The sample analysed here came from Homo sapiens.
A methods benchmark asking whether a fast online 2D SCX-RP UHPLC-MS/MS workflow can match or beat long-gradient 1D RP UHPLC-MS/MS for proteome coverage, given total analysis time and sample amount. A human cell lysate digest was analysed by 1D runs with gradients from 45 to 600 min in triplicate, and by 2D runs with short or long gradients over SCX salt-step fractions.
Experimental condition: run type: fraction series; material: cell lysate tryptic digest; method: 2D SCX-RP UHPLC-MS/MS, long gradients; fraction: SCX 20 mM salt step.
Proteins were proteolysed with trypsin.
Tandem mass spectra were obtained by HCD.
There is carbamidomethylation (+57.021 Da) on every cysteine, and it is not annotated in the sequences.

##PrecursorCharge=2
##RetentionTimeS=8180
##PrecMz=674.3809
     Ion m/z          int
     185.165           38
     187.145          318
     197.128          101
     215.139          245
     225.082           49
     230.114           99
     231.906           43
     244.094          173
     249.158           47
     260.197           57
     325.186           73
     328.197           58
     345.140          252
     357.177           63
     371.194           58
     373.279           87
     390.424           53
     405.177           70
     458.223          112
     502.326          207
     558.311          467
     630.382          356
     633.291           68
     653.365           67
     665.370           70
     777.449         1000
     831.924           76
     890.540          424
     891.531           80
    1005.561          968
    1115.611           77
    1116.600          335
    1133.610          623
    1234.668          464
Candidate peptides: {"ITQDIFQQ[Deamidated]LLK": "very likely, 95%"}
Elemental formula: C62H102N14O19
Calculated monoisotopic mass: 1346.7446 Da
Backbone bonds with an ion: 9 of 10
Protein match: Methionine--tRNA ligase, cytoplasmic (MARS1, P56192)
Location: 365-375
Neutral mass: 1346.747 Da
Identified fragments: 187.145 is a(2)+, 197.128 is b(2)-H2O+, 215.139 is b(2)+, 230.114 is internal TQ, 244.094 is internal QD, 260.197 is y(2)+, 325.186 is b(3)-H2O+, 345.140 is internal TQD, 357.177 is internal QDI, 371.194 is internal QQ[Deamidated]L, 373.279 is y(3)+, 405.177 is internal FQQ[Deamidated], 458.223 is b(4)+, 502.326 is y(4)+, 558.311 is y(9)-H2O++, 630.382 is y(5)+, 665.370 is p-H2O++, 777.449 is y(6)+, 890.540 is y(7)+, 1005.561 is y(8)+, 1115.611 is y(9)-H2O+, 1116.600 is y(9)-NH3+, 1133.610 is y(9)+, 1234.668 is y(10)+